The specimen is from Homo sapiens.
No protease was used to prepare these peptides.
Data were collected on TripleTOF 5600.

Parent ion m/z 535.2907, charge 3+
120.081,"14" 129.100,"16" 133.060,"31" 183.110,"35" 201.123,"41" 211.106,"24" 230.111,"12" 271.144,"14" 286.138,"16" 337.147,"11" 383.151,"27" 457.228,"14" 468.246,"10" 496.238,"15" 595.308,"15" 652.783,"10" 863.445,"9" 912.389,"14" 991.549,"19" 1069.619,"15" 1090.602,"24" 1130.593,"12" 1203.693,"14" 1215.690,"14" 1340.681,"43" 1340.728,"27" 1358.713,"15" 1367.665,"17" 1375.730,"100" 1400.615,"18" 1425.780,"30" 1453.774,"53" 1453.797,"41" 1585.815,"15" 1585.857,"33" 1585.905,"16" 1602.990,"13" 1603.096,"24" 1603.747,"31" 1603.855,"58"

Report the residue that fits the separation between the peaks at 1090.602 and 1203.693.
Peak-to-peak difference 113.091; matches leucine or isoleucine (L/I), residue mass 113.084.

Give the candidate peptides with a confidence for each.
#1 EVGDIVKVTRM[+15.9949]NIN (99%)

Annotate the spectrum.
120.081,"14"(?) 129.100,"16"(?) 133.060,"31"(y1) 183.110,"35"(?) 201.123,"41"(a2) 211.106,"24"(b2-H2O) 230.111,"12"(?) 271.144,"14"(?) 286.138,"16"(b3) 337.147,"11"(?) 383.151,"27"(b4-H2O) 457.228,"14"(?) 468.246,"10"(?) 496.238,"15"(b5-H2O) 595.308,"15"(b6-H2O) 652.783,"10"(?) 863.445,"9"(y7) 912.389,"14"(?) 991.549,"19"(y8) 1069.619,"15"(?) 1090.602,"24"(y9) 1130.593,"12"(?) 1203.693,"14"(y10) 1215.690,"14"(?) 1340.681,"43"(b12-H2O) 1340.728,"27"(?) 1358.713,"15"(b12) 1367.665,"17"(?) 1375.730,"100"(y12) 1400.615,"18"(?) 1425.780,"30"(?) 1453.774,"53"(b13-H2O) 1453.797,"41"(?) 1585.815,"15"(?) 1585.857,"33"(?) 1585.905,"16"(?) 1602.990,"13"(?) 1603.096,"24"(?) 1603.747,"31"(?) 1603.855,"58"(parent)

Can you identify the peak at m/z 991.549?
m/z 991.549, ion y8, the last 8 residues (KVTRMNIN), charge 1+.

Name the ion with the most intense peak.
The annotation at m/z 1375.730 is y12, which stands for the last 12 residues (GDIVKVTRMNIN), charge 1+.

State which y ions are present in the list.
y1, y7, y8, y9, y10 and y12.

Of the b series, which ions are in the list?
b3 and b12.